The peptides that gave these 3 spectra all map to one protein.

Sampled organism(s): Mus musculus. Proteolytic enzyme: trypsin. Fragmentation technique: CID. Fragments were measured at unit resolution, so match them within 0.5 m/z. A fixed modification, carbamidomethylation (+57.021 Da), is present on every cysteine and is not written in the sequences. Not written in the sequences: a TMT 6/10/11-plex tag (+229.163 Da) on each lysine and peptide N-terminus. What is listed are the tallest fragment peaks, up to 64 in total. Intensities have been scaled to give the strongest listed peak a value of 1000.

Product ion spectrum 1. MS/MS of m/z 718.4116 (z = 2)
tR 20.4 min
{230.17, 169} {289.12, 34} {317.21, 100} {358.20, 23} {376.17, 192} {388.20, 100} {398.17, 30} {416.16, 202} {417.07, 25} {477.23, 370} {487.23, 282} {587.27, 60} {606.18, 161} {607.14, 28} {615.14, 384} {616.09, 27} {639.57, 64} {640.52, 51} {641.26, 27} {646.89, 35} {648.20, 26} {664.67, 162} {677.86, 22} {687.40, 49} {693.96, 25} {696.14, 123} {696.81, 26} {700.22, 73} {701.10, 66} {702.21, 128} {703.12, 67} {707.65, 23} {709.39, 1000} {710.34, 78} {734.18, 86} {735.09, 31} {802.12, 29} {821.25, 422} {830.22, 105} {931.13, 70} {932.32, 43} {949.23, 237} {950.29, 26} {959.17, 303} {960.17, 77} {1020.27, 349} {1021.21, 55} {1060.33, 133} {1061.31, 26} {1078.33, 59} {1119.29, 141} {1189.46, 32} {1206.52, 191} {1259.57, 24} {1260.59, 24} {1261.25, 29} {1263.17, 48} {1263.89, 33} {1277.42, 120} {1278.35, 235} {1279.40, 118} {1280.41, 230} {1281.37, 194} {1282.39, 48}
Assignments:
- 376.17: y1
- 477.23: y2
- 606.18: y3
- 734.18: y4
- 821.25: y5
- 949.23: y6
- 1020.27: y7
- 1119.29: y8
- 317.21: b1
- 416.16: b2
- 487.23: b3
- 615.14: b4
- 702.21: b5
- 830.22: b6
- 959.17: b7
- 1060.33: b8
- 358.20: y1-H2O
- 398.17: b2-H2O
- 289.12: a1
- 388.20: a2
- 587.27: a4
- 709.39: prec-H2O++
- 417.07: b2 iso1
- 607.14: y3 iso1
- 616.09: b4 iso1
- 703.12: b5 iso1
- 735.09: y4 iso1
- 950.29: y6 iso1
- 960.17: b7 iso1
- 1021.21: y7 iso1
- 1061.31: b8 iso1
Putative peptide: SVAQSQETK
Certainty: 0.99

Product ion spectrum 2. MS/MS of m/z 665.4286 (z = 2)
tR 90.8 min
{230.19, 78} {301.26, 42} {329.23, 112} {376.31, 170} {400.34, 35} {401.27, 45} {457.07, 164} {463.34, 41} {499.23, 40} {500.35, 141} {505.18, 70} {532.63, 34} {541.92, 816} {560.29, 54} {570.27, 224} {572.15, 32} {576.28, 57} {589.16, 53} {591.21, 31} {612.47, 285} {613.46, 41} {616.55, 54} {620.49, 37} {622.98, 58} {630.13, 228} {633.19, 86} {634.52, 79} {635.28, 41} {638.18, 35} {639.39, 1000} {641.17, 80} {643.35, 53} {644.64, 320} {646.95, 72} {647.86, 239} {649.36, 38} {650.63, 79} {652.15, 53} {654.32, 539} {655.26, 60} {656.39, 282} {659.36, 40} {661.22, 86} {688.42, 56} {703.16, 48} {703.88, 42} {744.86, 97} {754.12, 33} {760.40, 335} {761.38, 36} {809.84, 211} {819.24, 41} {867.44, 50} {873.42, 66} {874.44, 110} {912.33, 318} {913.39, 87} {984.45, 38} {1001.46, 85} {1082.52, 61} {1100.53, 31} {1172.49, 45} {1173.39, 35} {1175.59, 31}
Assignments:
- 376.31: y1
- 463.34: y2
- 576.28: y3
- 760.40: y5
- 873.42: y6
- 1001.46: y7
- 329.23: b1
- 457.07: b2
- 570.27: b3
- 867.44: b6
- 984.45: y7-NH3
- 649.36: b4-H2O
- 301.26: a1
- 656.39: prec-H2O++
- 761.38: y5 iso1
Putative peptide: VQLPSLSK
Certainty: 0.95

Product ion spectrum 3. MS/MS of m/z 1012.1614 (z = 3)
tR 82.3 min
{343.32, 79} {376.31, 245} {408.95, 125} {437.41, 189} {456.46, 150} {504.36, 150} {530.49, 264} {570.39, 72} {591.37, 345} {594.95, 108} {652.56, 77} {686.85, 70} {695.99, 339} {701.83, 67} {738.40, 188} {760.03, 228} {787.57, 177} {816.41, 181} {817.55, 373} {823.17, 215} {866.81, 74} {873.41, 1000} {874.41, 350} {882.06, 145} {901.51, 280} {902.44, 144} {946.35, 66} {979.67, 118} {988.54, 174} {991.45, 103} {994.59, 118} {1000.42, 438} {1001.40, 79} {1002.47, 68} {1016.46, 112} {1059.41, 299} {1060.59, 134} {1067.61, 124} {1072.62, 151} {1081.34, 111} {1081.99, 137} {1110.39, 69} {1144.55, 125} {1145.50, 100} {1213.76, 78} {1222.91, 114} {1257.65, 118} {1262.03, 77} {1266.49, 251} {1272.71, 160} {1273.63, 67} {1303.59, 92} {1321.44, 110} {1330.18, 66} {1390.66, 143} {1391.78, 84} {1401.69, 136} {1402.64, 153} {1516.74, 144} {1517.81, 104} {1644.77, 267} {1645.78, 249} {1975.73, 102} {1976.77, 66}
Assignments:
- 376.31: y1
- 504.36: y2
- 591.37: y3
- 816.41: y5
- 408.95: y5++
- 873.41: y6
- 437.41: y6++
- 1059.41: y8
- 530.49: y8++
- 594.95: y9++
- 1303.59: y10
- 652.56: y10++
- 1390.66: y11
- 695.99: y11++
- 760.03: y13++
- 817.55: y14++
- 882.06: y15++
- 946.35: y16++
- 1067.61: y18++
- 1262.03: y22++
- 343.32: b1
- 456.46: b2
- 570.39: b4
- 738.40: b6
- 901.51: b7
- 1016.46: b8
- 1144.55: b9
- 1272.71: b10
- 1401.69: b11
- 1516.74: b12
- 787.57: b13++
- 1644.77: b14
- 823.17: b14++
- 866.81: b15++
- 1081.34: b19++
- 1110.39: b20++
- 1222.91: b22++
- 1266.49: b23++
- 1330.18: b24++
- 686.85: y11-H2O++
- 979.67: b17-H2O++
- 1072.62: b19-H2O++
- 1213.76: b22-H2O++
- 988.54: b17++ or a8
- 874.41: y6 iso1
- 902.44: b7 iso1
- 1060.59: y8 iso1
- 1145.50: b9 iso1
- 1273.63: b10 iso1
- 1391.78: y11 iso1
- 1517.81: b12 iso1
- 1645.78: b14 iso1
Putative peptide: ILGGPAYDQQEDGASDEGEGPQSQK
Certainty: 0.99

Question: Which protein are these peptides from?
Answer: Sorting nexin-25 (Snx25, Q3ZT31).

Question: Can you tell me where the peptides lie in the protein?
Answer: ILGGPAYDQQEDGASDEGEGPQSQK (260-284), VQLPSLSK (573-580), SVAQSQETK (760-768).

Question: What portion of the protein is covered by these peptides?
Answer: The covered part amounts to 42 of 840 residues (5%).